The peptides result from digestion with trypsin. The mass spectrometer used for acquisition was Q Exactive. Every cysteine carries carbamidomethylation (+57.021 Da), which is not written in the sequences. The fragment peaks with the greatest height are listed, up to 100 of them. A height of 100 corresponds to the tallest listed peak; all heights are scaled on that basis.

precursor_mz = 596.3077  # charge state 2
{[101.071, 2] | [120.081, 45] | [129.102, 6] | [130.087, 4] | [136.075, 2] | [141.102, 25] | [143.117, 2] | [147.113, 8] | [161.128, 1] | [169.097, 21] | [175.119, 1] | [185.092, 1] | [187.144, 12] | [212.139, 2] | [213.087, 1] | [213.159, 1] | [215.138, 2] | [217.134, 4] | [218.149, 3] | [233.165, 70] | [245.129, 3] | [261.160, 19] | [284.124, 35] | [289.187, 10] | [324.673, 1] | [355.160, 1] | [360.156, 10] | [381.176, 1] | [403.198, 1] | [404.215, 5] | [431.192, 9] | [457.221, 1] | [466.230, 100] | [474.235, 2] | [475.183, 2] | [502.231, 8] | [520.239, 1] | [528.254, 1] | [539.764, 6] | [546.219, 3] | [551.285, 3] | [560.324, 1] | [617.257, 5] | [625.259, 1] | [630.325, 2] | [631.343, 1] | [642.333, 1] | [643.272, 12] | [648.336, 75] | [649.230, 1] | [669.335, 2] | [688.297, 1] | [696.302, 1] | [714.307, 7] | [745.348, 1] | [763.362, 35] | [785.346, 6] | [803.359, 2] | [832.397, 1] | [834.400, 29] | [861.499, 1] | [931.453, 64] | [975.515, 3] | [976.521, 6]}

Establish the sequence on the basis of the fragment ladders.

For the precursor at m/z 596.3077 in charge state 2+, the neutral mass is 1190.601 Da.

y series, read from the C-terminus, starting from water plus a proton (19.018):
y1 147.113: +128.095 = K
y2 218.149: +71.036 = A
y3 289.187: +71.038 = A
y4 404.215: +115.028 = D
y5 551.285: +147.070 = F
y6 648.336: +97.051 = P
y7 763.362: +115.026 = D
y8 834.400: +71.038 = A
y9 931.453: +97.053 = P
Taking the last y ion from MH+ leaves 260.16 = tentatively F + L/I, order unknown

What the steps support is [260.16]PADPFDAAK; they leave the rest open.

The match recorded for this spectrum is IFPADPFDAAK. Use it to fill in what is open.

- IF: calculated 260.152, observed 260.16
Total: 1190.597 Da calculated, 1190.601 Da from the precursor.

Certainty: 0.99
Ion assignments: 120.081 = imm. F, 129.102 = y1-H2O, 130.087 = y1-NH3, 141.102 = internal PA-CO, 147.113 = y1, 169.097 = internal PA, 185.092 = internal DP-CO, 213.087 = internal DP, 217.134 = internal FP-CO, 218.149 = y2, 233.165 = a2, 245.129 = internal FP, 261.160 = b2, 284.124 = internal PAD, 289.187 = y3, 324.673 = y6 2+, 360.156 = internal DPF, 381.176 = internal PADP, 404.215 = y4, 431.192 = internal FPAD, 457.221 = y9-H2O 2+, 466.230 = y9 2+, 475.183 = internal DPFD, 502.231 = internal PFDAA, 539.764 = y10 2+, 551.285 = y5, 630.325 = y6-H2O, 643.272 = internal PADPFD, 648.336 = y6, 745.348 = y7-H2O, 763.362 = y7, 834.400 = y8, 931.453 = y9